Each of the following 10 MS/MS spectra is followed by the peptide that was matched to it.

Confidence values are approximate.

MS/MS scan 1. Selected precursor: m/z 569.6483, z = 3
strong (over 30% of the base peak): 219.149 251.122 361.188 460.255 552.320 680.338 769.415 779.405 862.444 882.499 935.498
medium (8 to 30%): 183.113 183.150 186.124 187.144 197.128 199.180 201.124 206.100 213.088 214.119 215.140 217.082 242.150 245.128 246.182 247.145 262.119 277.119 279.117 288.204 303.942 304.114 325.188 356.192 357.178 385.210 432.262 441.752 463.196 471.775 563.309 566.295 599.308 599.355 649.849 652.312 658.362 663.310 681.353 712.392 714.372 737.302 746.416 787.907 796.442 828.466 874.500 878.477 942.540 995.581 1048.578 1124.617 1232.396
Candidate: VFNVPTIGVVNSNFAK picked at isotope +1
How sure: very high
Matched peaks:
y3(2+)	183.113
y5	566.295
y6	680.338
y7	779.405
y8	878.477
y9	935.498
y10	1048.578
b2	247.145
b3	361.188
b4	460.255
b6	658.362
b8	828.466
y2-17	201.124
y6-17	663.310
a2	219.149
a4	432.262
prec-18(3+)	563.309
internal-NSNF	463.196

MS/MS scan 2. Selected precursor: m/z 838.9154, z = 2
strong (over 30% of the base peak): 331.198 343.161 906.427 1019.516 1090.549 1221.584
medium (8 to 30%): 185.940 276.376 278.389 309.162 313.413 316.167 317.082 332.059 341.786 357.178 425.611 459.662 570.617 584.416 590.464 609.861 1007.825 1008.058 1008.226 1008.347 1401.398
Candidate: VAGDIMAIMTLDDPSK
How sure: high
Matched peaks:
y3	331.198
y8	906.427
y9	1019.516
y10	1090.549
y11	1221.584
b4	343.161
internal-AGDI	357.178

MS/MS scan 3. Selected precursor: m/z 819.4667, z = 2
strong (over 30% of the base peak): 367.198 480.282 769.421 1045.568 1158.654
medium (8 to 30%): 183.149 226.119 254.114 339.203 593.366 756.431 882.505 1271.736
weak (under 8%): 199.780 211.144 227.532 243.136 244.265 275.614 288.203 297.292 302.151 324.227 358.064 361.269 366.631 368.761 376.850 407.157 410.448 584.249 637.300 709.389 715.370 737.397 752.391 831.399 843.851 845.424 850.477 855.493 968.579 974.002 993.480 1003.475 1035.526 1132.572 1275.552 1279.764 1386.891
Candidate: (+27.99)-QPIIIYIPPTGELR
How sure: high
Matched peaks:
y2	288.203
y7	769.421
y8	882.505
y9	1045.568
y10	1158.654
y11	1271.736
b2	254.114
b3	367.198
b4	480.282
b5	593.366
b6	756.431
y7-17	752.391
a2	226.119
a3	339.203
internal-PI-28	183.149
internal-PI	211.144
internal-EL	243.136
internal-PII	324.227

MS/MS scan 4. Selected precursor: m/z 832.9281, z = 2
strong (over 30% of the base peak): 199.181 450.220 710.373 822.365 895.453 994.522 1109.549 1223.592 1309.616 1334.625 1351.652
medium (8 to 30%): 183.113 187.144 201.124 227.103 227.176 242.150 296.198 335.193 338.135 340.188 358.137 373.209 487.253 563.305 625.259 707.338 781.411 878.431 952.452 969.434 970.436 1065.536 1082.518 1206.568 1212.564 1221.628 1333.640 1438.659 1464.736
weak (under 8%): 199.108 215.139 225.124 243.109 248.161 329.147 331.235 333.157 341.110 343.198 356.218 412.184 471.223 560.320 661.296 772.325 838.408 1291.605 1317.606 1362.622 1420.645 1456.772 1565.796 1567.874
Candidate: VTIQNDVNAFIDSTK
How sure: very high
Matched peaks:
y2	248.161
y3	335.193
y4	450.220
y5	563.305
y6	710.373
y7	781.411
y8	895.453
y9	994.522
y10	1109.549
y11	1223.592
y12	1351.652
y13	1464.736
y14	1565.796
b2	201.124
y8-17	878.431
y11-17	1206.568
y12-18	1333.640
y12-17	1334.625
b2-18	183.113
b3-18	296.198
internal-TI-28	187.144
internal-TI	215.139
internal-IQ	242.150
internal-QN	243.109
internal-NDV	329.147
internal-NAF	333.157
internal-TIQ	343.198
internal-QND	358.137
internal-IQND	471.223

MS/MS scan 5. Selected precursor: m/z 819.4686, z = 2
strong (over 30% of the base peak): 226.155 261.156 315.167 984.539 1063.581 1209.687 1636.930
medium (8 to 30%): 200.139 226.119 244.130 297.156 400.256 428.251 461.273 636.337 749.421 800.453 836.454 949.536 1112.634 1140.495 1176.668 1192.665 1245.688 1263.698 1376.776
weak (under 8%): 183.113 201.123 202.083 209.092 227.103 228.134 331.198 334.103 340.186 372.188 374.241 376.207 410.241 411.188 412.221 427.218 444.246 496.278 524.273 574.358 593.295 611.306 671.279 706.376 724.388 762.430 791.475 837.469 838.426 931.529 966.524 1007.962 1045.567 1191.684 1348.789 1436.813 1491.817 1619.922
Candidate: LSNLPKPSPEISINK picked at isotope +1
How sure: very high
Matched peaks:
y2	261.156
y3	374.241
y4	461.273
y5	574.358
y7	800.453
y8(2+)	444.246
y9	984.539
y10	1112.634
y11	1209.687
y13	1436.813
y14(2+)	762.430
b2	201.123
b3	315.167
b4	428.251
b10	1063.581
b11	1176.668
b12	1263.698
b13	1376.776
y2-17	244.130
y9-18	966.524
y11-18	1191.684
y11-17	1192.665
b2-18	183.113
b3-18	297.156
b4-18	410.241
b10-18	1045.567
b12-18	1245.688
a4	400.256
a13	1348.789
prec	1636.930
internal-NL-28	200.139
internal-SN	202.083
internal-PE-18	209.092
internal-PK	226.155
internal-PE	227.103
internal-NL	228.134
internal-PEI	340.186
internal-PSPE	411.188
internal-SNLP	412.221
internal-SPEI	427.218
internal-PSPEI	524.273
internal-PSPEIS	611.306
internal-PKPSPE	636.337

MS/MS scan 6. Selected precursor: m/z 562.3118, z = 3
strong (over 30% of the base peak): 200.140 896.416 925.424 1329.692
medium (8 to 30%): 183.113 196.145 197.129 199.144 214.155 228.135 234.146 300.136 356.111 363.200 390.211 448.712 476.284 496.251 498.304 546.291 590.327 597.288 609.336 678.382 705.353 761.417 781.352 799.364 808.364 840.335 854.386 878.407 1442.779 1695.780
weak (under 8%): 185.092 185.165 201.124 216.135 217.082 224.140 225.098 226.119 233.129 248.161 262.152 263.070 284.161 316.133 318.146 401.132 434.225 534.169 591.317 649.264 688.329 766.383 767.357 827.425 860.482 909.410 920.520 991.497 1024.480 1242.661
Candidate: QIISNAHNKPSLFSK picked at isotope +1
How sure: high
Matched peaks:
y2	234.146
y6	678.382
y8	920.520
y11	1242.661
y12	1329.692
y13	1442.779
y2-18	216.135
y3-18	363.200
y4-18	476.284
b2-18	224.140
b6-18	609.336
a2	214.155

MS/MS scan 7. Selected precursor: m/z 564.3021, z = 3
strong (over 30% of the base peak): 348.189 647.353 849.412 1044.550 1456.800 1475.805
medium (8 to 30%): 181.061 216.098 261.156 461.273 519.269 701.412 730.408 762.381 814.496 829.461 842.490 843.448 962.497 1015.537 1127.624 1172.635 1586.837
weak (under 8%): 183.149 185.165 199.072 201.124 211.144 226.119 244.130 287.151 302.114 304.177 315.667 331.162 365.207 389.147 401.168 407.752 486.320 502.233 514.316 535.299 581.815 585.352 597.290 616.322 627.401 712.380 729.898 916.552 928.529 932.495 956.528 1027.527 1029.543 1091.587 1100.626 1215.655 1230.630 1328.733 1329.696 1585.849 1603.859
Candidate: SQFRPLLSDWLSNK
How sure: very high
Matched peaks:
y2	261.156
y3	348.189
y4	461.273
y5	647.353
y6	762.381
y7	849.412
y8	962.497
y10	1172.635
y11	1328.733
y12	1475.805
y13	1603.859
b2	216.098
b4	519.269
b5	616.322
b6(2+)	365.207
b7	842.490
b9	1044.550
b10	1230.630
y2-17	244.130
y3-17	331.162
y5-17(2+)	315.667
y12-17(2+)	729.898
y13-18	1585.849
y13-17	1586.837
b2-17	199.072
b6-17	712.380
b9-17	1027.527
a7	814.496
internal-PL-28	183.149
internal-LS	201.124
internal-PL	211.144
internal-DW	302.114
internal-FR	304.177
internal-SDW	389.147
internal-LSDW	502.233
internal-FRPL	514.316

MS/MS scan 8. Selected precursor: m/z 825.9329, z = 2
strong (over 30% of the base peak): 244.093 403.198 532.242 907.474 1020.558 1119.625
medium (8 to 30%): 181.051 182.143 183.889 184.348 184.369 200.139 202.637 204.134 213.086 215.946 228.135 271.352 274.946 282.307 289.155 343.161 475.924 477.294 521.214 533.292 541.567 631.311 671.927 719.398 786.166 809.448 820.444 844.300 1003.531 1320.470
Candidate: (+27.99)-FINEVLSTSVDTLGK
How sure: high
Matched peaks:
y2	204.134
y5	533.292
y7	719.398
y8	820.444
y9	907.474
y10	1020.558
y11	1119.625
b2	289.155
b3	403.198
b4	532.242
b5	631.311
y10-17	1003.531
internal-IN-28	200.139
internal-IN	228.135
internal-NE	244.093
internal-NEV	343.161

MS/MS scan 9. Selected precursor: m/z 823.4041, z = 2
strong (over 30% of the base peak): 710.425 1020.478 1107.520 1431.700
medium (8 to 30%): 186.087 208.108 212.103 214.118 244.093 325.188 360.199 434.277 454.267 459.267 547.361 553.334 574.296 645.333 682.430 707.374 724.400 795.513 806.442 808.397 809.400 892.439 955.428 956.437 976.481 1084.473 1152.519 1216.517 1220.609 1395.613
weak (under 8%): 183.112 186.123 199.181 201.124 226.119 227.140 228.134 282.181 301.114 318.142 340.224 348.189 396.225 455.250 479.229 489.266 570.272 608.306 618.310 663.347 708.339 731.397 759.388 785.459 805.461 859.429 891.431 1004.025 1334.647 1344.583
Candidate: VNPNIMNMIENVEK picked at isotope +1
How sure: high
Matched peaks:
y4	489.266
y5	618.310
y6	731.397
y8	976.481
y9	1107.520
y10	1220.609
y11	1334.647
y12	1431.700
b2	214.118
a2	186.123

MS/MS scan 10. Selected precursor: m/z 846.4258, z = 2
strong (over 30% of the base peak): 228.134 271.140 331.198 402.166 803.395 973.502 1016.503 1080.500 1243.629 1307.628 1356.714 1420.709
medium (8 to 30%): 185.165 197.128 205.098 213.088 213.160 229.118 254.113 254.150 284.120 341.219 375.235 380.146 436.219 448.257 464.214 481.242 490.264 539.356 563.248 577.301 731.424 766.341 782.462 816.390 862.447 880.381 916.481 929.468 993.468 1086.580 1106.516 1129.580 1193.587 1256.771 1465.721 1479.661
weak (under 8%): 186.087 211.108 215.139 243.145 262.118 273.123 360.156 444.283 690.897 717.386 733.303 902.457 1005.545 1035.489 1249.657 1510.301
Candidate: NGVLNLSLNEM(+15.99)DLSR picked at isotope +1
How sure: very high
Matched peaks:
y3	375.235
y4	490.264
y6	766.341
y7	880.381
y8	993.468
y9	1080.500
y10	1193.587
y11	1307.628
y12	1420.709
b3	271.140
y7-64	816.390
y8-64	929.468
y9-64	1016.503
y10-64	1129.580
y11-64	1243.629
y12-64	1356.714
b3-17	254.113
b5-17	481.242
a3	243.145
internal-LNL	341.219

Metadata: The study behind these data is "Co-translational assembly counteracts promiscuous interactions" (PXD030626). The sample comes from Saccharomyces cerevisiae. The study asks whether structural motifs in yeast nucleoporins drive co-translational assembly of nuclear pore subcomplexes. Quantitative mass spectrometry of StrepII-tagged Nsp1 pull-downs compared complex composition between Nup57 wild-type and Nup57 mutant strains (alpha-beta domain deletion and CCS1 chimeras with Nup82). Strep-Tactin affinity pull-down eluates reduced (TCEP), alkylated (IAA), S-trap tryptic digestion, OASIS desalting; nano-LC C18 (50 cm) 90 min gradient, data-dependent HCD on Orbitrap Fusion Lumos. The sample: material: affinity pull-down eluate. Digest: trypsin. Acquired on Orbitrap Fusion Lumos. Peaks come from MaxQuant's processed lists, in which most multiply charged fragments are given as 1+.